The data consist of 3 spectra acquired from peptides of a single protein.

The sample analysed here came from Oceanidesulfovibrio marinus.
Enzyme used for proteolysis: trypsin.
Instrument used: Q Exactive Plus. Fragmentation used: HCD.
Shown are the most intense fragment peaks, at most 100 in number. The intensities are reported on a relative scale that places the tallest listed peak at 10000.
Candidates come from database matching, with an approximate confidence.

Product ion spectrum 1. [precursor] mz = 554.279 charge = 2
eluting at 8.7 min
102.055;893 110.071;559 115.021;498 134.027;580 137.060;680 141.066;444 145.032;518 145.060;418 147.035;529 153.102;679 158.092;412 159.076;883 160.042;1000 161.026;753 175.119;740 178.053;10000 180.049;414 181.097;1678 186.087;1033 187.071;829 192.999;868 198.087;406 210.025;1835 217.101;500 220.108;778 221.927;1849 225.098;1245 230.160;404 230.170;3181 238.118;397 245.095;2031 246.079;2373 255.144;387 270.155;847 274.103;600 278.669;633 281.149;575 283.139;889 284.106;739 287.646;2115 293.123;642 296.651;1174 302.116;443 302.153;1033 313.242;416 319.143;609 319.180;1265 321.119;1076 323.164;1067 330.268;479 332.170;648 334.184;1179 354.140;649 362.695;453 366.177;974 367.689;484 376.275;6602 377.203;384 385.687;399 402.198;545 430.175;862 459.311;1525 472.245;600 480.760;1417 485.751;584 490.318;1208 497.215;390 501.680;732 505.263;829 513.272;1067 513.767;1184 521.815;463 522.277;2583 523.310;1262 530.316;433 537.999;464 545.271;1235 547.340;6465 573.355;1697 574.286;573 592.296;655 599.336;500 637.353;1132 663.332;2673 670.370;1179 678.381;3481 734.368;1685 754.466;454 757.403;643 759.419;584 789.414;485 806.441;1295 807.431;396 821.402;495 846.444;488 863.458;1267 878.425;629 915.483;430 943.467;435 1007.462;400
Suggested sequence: M(ox)PGQMGNK(tmt)
Conf.: almost certain
Peak assignments:
  376.275 y1
  490.318 y2
  547.340 y3
  678.381 y4
  806.441 y5
  863.458 y6
  480.760 y7²⁺
  245.095 b2
  302.116 b3
  430.175 b4
  530.316 y3-NH3
  789.414 y5-NH3
  472.245 y7-NH3²⁺
  181.097 b2-CH4SO
  238.118 b3-CH4SO
  284.106 b3-H2O
  366.177 b4-CH4SO
  497.215 b5-CH4SO
  217.101 a2
  522.277 parent-CH4SO²⁺
  545.271 parent-H2O²⁺
  283.139 internal PGQ
  230.170 intact tag

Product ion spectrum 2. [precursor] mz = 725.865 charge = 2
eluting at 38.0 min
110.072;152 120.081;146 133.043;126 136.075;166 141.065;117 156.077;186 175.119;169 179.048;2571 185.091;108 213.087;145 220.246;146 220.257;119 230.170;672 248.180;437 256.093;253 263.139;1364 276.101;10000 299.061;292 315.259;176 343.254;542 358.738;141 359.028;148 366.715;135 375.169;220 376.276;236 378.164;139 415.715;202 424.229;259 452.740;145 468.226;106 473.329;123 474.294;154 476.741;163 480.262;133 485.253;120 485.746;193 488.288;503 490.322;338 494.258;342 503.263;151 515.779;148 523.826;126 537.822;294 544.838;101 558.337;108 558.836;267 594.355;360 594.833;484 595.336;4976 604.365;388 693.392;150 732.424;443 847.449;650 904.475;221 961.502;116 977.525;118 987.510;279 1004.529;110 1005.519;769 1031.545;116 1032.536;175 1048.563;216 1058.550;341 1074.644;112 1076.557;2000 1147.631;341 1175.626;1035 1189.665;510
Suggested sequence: (tmt)-IFNQDGTAVPC(cam)
Conf.: almost certain
Peak assignments:
  179.048 y1
  276.101 y2
  375.169 y3
  343.254 b1
  490.322 b2
  604.365 b3
  732.424 b4
  847.449 b5
  904.475 b6
  1005.519 b7
  1076.557 b8
  1175.626 b9
  987.510 b7-H2O
  1058.550 b8-H2O
  315.259 a1
  977.525 a7
  1048.563 a8
  1147.631 a9
  120.081 Imm-F
  133.043 Imm-C(cam)
  230.170 intact tag

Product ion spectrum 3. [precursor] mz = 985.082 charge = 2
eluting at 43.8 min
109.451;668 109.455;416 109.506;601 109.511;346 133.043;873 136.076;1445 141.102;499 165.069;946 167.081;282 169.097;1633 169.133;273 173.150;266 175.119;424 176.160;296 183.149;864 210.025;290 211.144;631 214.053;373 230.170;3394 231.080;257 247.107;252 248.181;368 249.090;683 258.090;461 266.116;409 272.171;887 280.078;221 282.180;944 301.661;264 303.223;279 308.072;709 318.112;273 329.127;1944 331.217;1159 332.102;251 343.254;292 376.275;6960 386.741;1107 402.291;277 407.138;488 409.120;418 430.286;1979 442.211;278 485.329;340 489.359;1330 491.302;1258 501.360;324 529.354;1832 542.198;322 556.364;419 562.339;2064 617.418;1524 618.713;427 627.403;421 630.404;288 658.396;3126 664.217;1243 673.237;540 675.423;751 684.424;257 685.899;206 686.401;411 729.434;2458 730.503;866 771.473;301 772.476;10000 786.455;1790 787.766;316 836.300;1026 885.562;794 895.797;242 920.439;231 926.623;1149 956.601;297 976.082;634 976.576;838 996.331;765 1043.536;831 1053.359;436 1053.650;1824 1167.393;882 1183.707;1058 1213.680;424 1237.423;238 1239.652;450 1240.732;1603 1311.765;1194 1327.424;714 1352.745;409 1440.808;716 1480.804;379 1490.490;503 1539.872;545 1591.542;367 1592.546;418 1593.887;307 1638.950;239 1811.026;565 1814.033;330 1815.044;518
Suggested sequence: (tmt)-TVVEAGPC(cam)PVIQIK(tmt)
Conf.: almost certain
Peak assignments:
  376.275 y1
  489.359 y2
  617.418 y3
  730.503 y4
  926.623 y6
  1183.707 y8
  1240.732 y9
  1311.765 y10
  1440.808 y11
  1539.872 y12
  1638.950 y13
  331.217 b1
  430.286 b2
  529.354 b3
  658.396 b4
  729.434 b5
  786.455 b6
  1043.536 b8
  1239.652 b10
  1352.745 b11
  1480.804 b12
  1593.887 b13
  303.223 a1
  402.291 a2
  501.360 a3
  630.404 a4
  976.082 parent-H2O²⁺
  976.576 parent-NH3²⁺
  133.043 Imm-C(cam)
  230.170 intact tag

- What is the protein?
  Large ribosomal subunit protein uL3 (rplC, A0A6P1ZDV1).

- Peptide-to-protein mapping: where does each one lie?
  IFNQDGTAVPC (15-25), TVVEAGPCPVIQIK (26-39), MPGQMGNK (162-169).

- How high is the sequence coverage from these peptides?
  16% of the sequence (33 out of 208 residues).